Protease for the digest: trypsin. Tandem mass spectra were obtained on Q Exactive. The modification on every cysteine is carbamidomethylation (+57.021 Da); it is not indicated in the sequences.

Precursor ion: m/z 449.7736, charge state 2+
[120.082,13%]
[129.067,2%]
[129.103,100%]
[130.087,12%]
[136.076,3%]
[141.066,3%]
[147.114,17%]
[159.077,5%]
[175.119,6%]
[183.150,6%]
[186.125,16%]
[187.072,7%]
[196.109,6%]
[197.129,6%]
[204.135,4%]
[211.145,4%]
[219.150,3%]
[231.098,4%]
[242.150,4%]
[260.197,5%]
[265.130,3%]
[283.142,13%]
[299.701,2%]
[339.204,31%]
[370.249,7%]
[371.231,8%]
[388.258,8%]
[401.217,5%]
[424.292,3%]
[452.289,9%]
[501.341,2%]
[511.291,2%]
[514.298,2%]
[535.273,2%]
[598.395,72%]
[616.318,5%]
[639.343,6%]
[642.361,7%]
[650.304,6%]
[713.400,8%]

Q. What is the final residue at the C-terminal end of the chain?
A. Lysine (K).

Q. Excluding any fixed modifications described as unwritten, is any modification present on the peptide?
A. No, nothing to report.

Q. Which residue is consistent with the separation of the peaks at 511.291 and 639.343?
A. Spacing 128.052 -> glutamine (Q), residue mass 128.059.

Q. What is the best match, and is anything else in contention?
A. DGKPIQLK, 0.99

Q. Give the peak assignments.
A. 129.103 y1-H2O; 598.395 y5; 339.204 internal PIQ; 147.114 y1; 283.142 b3-H2O; 130.087 y1-NH3; 452.289 internal PIQL; 388.258 y3; 371.231 y3-NH3; 370.249 y3-H2O; 639.343 b6; 260.197 y2; 501.341 y4; 511.291 b5; 299.701 y5++

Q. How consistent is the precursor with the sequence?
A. Theoretical m/z 449.7715; mass error +4.8 ppm.

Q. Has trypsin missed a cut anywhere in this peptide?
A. No missed cleavages.

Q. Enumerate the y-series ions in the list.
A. y1, y2, y3, y4 and y5.